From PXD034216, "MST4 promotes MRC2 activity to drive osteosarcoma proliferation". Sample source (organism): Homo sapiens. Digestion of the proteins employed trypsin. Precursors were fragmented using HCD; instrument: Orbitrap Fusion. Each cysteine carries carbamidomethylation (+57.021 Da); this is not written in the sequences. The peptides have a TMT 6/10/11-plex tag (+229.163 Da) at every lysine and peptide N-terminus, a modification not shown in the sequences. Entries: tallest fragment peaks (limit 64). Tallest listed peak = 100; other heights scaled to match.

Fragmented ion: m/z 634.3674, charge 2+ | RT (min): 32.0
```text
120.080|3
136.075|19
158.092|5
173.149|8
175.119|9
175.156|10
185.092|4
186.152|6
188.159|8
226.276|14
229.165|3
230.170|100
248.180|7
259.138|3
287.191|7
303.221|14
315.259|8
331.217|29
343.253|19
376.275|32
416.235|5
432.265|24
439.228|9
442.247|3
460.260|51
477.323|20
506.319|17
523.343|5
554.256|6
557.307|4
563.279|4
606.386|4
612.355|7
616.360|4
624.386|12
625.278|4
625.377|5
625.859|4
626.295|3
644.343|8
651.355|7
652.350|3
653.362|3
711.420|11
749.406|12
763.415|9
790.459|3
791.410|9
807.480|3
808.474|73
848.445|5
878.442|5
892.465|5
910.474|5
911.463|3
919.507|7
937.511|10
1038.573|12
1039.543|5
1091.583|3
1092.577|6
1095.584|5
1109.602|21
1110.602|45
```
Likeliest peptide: TEPSFTK
Probability: 99%
Molecular formula: C52[13C]8H96N10[15N]2O17; Calculated mass: 1266.7225 Da; Bond coverage: 6 of 6; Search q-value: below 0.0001; From protein: DnaJ homolog subfamily C member 16 (DNAJC16, Q9Y2G8); Position in protein: 583-589; Organism: Homo sapiens; Observed mass: 1266.720 Da
Peak assignments:
m/z 230.170: cleaved tag
m/z 808.474: y5
m/z 460.260: b2
m/z 376.275: y1
m/z 331.217: b1
m/z 432.265: a2
m/z 477.323: y2
m/z 303.221: a1
m/z 624.386: y3
m/z 711.420: y4
m/z 937.511: y6
m/z 791.410: b5
m/z 763.415: a5
m/z 644.343: b4
m/z 919.507: y6-H2O
m/z 892.465: b6
m/z 606.386: y3-H2O
m/z 557.307: b3
m/z 625.859: parent-NH3(2+)
m/z 185.092: PS internal
m/z 790.459: y5-H2O
m/z 120.080: immonium F
m/z 442.247: b2-H2O